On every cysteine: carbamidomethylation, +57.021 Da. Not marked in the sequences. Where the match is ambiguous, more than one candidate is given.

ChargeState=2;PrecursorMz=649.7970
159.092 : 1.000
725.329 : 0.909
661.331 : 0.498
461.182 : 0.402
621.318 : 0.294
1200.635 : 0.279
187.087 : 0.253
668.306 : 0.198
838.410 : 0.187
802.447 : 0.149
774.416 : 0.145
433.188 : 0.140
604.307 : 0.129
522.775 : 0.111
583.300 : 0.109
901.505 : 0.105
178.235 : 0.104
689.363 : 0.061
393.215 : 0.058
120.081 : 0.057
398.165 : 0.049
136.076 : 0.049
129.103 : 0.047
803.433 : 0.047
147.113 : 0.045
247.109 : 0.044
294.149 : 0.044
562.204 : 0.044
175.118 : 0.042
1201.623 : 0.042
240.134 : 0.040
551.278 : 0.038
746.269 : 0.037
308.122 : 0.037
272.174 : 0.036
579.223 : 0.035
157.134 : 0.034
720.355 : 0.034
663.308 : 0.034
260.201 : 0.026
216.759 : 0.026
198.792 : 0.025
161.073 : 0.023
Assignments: W immonium at 159.092, y6 at 725.329, y6-CH4SO at 661.331, b3 at 461.182, y5 at 668.306, y7 at 838.410, y7-CH4SO at 774.416, a3 at 433.188, y5-CH4SO at 604.307, y3-CH4SO at 393.215, Y immonium at 136.076, y1-H2O at 129.103, y1 at 147.113, a2 at 247.109, y2 at 294.149
Interpretation: (-17.03)-QYWLGPNYM(+15.99)K
Posterior probability: 99%
Close rivals: none in contention
Chemical formula: C62H83N13O16S
Precursor mass error: -0.5 ppm
Share of listed intensity explained: 64%
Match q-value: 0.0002
Neutral mass: 1297.579 Da

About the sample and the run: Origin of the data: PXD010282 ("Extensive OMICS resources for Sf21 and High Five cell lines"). The study covers Spodoptera frugiperda and Trichoplusia ni. Experimental condition: strain: High Five; material: cells; extract: tryptic peptides, high pH reversed-phase prefractionated; method: MaxQuant Andromeda peak list, HCD FTMS. The proteins were cleaved with trypsin. The peak lists were processed by MaxQuant, which moves fragments of known charge to their 1+ m/z.